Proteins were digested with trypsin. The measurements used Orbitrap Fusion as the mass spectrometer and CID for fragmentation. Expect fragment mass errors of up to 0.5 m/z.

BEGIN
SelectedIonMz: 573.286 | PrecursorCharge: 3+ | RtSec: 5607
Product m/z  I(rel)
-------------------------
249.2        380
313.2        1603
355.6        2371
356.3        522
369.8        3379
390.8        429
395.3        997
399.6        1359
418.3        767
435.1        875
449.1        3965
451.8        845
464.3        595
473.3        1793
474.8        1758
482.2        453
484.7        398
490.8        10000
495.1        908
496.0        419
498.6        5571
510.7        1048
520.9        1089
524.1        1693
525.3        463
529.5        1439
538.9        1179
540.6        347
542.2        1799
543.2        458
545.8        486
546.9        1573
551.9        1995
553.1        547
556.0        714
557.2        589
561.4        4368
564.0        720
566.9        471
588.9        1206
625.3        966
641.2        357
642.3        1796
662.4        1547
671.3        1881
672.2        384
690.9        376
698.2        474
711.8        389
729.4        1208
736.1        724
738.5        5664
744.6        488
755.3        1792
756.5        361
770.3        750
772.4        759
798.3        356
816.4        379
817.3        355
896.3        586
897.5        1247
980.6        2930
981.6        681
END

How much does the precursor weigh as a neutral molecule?
Applying (m/z − 1.00728) × 3 yields 1716.836 Da.

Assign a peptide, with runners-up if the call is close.
[TMT6plex]-LDALSSM[Oxidation]GGVM[Oxidation]GYR (prob. 0.99)

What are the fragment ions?
395.3 -> y3 | 542.2 -> y4 | 641.2 -> y5 | 698.2 -> y6 | 755.3 -> y7 | 451.8 -> y8^2 | 495.1 -> y9^2 | 538.9 -> y10^2 | 642.3 -> b4 | 729.4 -> b5 | 816.4 -> b6 | 482.2 -> b7^2 | 510.7 -> b8^2 | 588.9 -> b10^2 | 662.4 -> b11^2 | 690.9 -> b12^2 | 772.4 -> b13^2 | 524.1 -> y4-H2O | 473.3 -> b7-H2O^2 | 525.3 -> y4-H2O iso1 | 543.2 -> y4 iso1

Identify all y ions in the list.
y3, y4, y5, y6, y7, y8, y9 and y10.